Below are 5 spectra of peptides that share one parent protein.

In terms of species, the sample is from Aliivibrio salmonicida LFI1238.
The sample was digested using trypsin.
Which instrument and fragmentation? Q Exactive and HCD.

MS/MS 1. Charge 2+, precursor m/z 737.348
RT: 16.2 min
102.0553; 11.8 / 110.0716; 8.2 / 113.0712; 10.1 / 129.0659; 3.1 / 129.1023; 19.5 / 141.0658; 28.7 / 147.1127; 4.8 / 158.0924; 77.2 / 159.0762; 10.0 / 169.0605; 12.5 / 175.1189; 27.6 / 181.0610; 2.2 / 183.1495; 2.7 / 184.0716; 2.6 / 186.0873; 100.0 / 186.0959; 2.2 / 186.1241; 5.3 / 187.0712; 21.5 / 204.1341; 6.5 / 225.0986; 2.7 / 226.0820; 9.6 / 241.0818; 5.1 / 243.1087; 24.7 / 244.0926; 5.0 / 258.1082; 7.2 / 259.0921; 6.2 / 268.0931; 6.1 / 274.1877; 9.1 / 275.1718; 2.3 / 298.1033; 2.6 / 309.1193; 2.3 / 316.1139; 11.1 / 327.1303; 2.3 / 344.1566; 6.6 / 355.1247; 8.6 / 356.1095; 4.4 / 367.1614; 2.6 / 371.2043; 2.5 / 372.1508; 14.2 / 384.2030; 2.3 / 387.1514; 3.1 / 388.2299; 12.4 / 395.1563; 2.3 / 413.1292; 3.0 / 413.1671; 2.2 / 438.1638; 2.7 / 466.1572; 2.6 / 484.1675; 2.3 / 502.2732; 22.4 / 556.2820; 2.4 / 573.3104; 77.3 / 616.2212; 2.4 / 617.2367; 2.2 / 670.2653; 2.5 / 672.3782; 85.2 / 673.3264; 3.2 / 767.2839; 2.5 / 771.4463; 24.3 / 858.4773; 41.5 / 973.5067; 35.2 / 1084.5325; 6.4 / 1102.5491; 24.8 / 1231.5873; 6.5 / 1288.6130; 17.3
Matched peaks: y1 +R at 175.1189, y2 +V at 274.1877, y3 +N at 388.2299, y4 +N at 502.2732, y5 +A at 573.3104, y6 +V at 672.3782, y7 +V at 771.4463, y8 +S at 858.4773, y9 +D at 973.5067, y10 +E at 1102.5491, y11 +E at 1231.5873, y12 +G at 1288.6130, b2 +NA at 186.0873, b3 +G at 243.1087, b4 +E at 372.1508, b6 +ED at 616.2212, y3-17 at 371.2043, y5-17 at 556.2820, y10-18 at 1084.5325, b2-17 at 169.0605, b3-18 at 225.0986, b3-17 at 226.0820, b4-17 at 355.1247, b5-17 at 484.1675, a2 at 158.0924, a4 at 344.1566, AG internal at 129.0659, GE-28 internal at 159.0762, GE internal at 187.0712, EE-18 internal at 241.0818, AGE internal at 258.1082, EE internal at 259.0921, GEE-18 internal at 298.1033, GEE internal at 316.1139, AGEE internal at 387.1514, imm E at 102.0553
Best hit: NAGEEDSVVANNVR
Confidence: 99%

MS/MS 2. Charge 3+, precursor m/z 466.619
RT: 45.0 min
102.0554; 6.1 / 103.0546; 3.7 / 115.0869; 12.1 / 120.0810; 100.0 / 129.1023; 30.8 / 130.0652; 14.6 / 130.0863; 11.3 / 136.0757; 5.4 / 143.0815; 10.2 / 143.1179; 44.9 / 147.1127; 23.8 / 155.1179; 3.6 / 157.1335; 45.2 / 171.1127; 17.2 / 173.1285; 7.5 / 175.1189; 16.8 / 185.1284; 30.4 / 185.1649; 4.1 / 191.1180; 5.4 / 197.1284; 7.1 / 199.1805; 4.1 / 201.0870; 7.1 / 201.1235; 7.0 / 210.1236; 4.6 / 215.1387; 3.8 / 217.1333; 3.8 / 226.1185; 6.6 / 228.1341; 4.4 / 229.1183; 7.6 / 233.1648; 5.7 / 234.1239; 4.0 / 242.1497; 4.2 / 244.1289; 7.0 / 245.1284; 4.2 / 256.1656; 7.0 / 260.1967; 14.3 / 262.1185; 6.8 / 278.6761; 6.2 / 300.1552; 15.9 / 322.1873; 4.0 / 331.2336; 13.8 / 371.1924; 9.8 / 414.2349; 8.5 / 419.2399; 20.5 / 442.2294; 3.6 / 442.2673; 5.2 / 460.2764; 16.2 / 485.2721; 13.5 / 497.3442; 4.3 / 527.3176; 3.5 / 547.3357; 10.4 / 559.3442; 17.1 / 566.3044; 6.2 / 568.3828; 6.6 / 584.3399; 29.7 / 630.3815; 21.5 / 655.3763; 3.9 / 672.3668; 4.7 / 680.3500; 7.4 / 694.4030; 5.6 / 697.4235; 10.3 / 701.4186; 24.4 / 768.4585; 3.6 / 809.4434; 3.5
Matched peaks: y1 +K at 147.1127, y2 +L at 260.1967, y3 +A at 331.2336, y4 +E at 460.2764, y5 +V at 559.3442, y6 +A at 630.3815, y7 +A at 701.4186, b2 +GI at 171.1127, b4 +DK at 414.2349, b5 +A at 485.2721, b6 +V at 584.3399, b7 +I at 697.4235, b8 +A at 768.4585, y1-18 at 129.1023, y1-17 at 130.0863, y4-18 at 442.2673, a2 at 143.1179, AAV internal at 242.1497, IAA internal at 256.1656, AVE internal at 300.1552, AAVE internal at 371.1924, imm E at 102.0554
Best hit: GIDKAVIAAVEALK
Confidence: 99%

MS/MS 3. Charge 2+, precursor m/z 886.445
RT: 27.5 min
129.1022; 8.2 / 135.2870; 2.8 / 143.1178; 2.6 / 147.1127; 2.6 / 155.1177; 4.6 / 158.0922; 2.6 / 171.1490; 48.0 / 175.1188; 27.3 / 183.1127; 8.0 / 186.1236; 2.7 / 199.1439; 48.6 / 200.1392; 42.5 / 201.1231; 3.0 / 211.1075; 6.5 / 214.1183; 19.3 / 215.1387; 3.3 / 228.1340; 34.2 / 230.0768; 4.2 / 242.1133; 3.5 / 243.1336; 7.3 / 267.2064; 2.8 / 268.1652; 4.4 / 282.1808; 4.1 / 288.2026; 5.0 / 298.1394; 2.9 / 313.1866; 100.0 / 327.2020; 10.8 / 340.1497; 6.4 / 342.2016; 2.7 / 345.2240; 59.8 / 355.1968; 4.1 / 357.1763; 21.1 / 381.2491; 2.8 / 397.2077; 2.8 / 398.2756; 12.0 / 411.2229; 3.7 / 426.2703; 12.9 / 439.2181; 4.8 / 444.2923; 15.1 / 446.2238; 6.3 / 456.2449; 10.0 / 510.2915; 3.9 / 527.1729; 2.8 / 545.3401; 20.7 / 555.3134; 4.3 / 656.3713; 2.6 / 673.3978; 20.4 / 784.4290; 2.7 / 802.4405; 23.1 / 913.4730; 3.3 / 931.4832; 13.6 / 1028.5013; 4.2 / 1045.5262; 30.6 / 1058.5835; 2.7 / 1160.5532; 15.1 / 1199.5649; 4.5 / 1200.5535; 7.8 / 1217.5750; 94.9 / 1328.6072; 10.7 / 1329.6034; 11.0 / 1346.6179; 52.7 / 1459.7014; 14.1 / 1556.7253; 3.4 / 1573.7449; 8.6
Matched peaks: y1 +R at 175.1188, y2 +I at 288.2026, y3 +G at 345.2240, y4 +V at 444.2923, y5 +T at 545.3401, y6 +Q at 673.3978, y7 +E at 802.4405, y8 +E at 931.4832, y9 +N at 1045.5262, y10 +D at 1160.5532, y11 +G at 1217.5750, y12 +E at 1346.6179, y13 +L at 1459.7014, y14 +N at 1573.7449, b2 +VV at 199.1439, b3 +N at 313.1866, b4 +L at 426.2703, b5 +E at 555.3134, b12 at 1328.6072, y1-17 at 158.0922, y6-17 at 656.3713, y7-18 at 784.4290, y8-18 at 913.4730, y9-17 at 1028.5013, y11-18 at 1199.5649, y11-17 at 1200.5535, y14-17 at 1556.7253, a2 at 171.1490, a4 at 398.2756, TV-18 internal at 183.1127, VN-28 internal at 186.1236, NL-28 internal at 200.1392, TV internal at 201.1231, VN internal at 214.1183, LE-28 internal at 215.1387, NL internal at 228.1340, DN internal at 230.0768, LE internal at 243.1336, VNL internal at 327.2020, NLE internal at 357.1763, VNLE internal at 456.2449, b12 isotope at 1329.6034
Best hit: VVNLEGDNEEQTVGIR
Confidence: 99%

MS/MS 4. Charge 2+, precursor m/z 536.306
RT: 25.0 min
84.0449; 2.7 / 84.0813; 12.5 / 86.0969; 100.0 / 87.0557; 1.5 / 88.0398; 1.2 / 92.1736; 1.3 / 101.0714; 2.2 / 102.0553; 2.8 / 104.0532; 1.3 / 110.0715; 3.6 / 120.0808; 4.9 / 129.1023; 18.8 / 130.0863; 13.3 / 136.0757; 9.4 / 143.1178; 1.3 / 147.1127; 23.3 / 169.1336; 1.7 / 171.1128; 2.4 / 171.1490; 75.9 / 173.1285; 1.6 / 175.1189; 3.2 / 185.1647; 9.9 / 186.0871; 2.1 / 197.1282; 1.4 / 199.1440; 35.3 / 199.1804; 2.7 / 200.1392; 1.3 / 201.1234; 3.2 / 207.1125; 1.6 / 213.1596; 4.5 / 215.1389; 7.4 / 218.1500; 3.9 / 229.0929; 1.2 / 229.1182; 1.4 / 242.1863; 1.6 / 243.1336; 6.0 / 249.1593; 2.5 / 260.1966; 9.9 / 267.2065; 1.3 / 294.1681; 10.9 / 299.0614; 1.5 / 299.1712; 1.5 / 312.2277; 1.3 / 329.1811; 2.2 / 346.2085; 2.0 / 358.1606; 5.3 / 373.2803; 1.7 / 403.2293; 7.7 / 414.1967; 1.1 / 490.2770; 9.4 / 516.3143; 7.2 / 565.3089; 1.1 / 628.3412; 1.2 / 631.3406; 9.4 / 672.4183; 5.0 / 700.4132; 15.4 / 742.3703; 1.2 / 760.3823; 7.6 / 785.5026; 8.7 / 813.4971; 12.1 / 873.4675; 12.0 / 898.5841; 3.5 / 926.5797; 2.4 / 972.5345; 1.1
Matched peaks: y1 +K at 147.1127, y2 +A at 218.1500, y3 +Q at 346.2085, y4 +G at 403.2293, y5 +L at 516.3143, y6 +D at 631.3406, y7 +E at 760.3823, y8 +L at 873.4675, y9 +V at 972.5345, b2 +VV at 199.1440, b3 +L at 312.2277, y1-18 at 129.1023, y1-17 at 130.0863, y2-18 at 200.1392, y2-17 at 201.1234, y3-17 at 329.1811, y7-18 at 742.3703, a2 at 171.1490, LG-28 internal at 143.1178, LG internal at 171.1128, VL-28 internal at 185.1647, GQ internal at 186.0871, VL internal at 213.1596, LE-28 internal at 215.1389, DL internal at 229.1182, LE internal at 243.1336, LGQ internal at 299.1712, LED internal at 358.1606, DLGQ internal at 414.1967, imm E-18 at 84.0449, imm K-17 at 84.0813, imm L/I at 86.0969, imm D at 88.0398, imm Q at 101.0714, imm E at 102.0553
Best hit: VVLEDLGQAK
Confidence: 99%

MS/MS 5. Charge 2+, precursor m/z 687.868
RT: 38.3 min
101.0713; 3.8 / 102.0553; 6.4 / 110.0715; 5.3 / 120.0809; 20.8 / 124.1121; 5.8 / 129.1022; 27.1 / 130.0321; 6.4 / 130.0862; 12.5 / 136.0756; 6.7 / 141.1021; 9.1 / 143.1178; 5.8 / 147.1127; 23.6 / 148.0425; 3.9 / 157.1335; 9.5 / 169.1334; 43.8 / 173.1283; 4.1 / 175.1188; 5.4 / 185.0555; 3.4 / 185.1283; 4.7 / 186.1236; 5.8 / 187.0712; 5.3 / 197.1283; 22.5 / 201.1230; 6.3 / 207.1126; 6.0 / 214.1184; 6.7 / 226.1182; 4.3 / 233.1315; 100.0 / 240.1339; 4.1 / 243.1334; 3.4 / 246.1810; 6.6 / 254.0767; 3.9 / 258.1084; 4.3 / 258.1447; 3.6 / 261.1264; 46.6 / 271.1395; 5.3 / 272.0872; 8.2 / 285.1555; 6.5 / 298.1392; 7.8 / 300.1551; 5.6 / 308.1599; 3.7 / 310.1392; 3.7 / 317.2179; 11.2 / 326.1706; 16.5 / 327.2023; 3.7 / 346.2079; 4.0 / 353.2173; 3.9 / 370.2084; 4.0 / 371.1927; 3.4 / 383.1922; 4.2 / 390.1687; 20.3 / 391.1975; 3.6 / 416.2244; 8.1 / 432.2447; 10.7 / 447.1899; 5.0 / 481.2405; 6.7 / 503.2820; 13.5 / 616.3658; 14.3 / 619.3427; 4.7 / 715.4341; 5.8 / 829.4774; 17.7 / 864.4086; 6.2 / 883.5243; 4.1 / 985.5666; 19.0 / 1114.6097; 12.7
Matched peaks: y1 +K at 147.1127, y2 +V at 246.1810, y3 +A at 317.2179, y4 +D at 432.2447, y5 +A at 503.2820, y6 +L at 616.3658, y7 +V at 715.4341, y8 +N at 829.4774, y10 +GV at 985.5666, y11 +E at 1114.6097, b2 +M[Oxidation]L at 261.1264, b3 +E at 390.1687, b4 +G at 447.1899, y1-18 at 129.1022, y1-17 at 130.0862, b2-64 at 197.1283, b3-64 at 326.1706, b4-64 at 383.1922, a2 at 233.1315, LA-28 internal at 157.1335, LA internal at 185.1283, VN-28 internal at 186.1236, EG internal at 187.0712, VN internal at 214.1184, LE internal at 243.1334, ADA internal at 258.1084, GVN internal at 271.1395, LEG internal at 300.1551, NVL internal at 327.2023, GVNV internal at 370.2084, LADA internal at 371.1927, imm E at 102.0553
Best hit: M[Oxidation]LEGVNVLADAVK
Confidence: 99%

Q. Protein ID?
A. Chaperonin GroEL (groL1, B6ENX0).

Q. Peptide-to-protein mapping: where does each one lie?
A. MLEGVNVLADAVK (16-28), GIDKAVIAAVEALK (119-132), VVLEDLGQAK (312-321), VVNLEGDNEEQTVGIR (426-441), NAGEEDSVVANNVR (457-470).

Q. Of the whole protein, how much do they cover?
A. 67 of 545 residues covered (12%).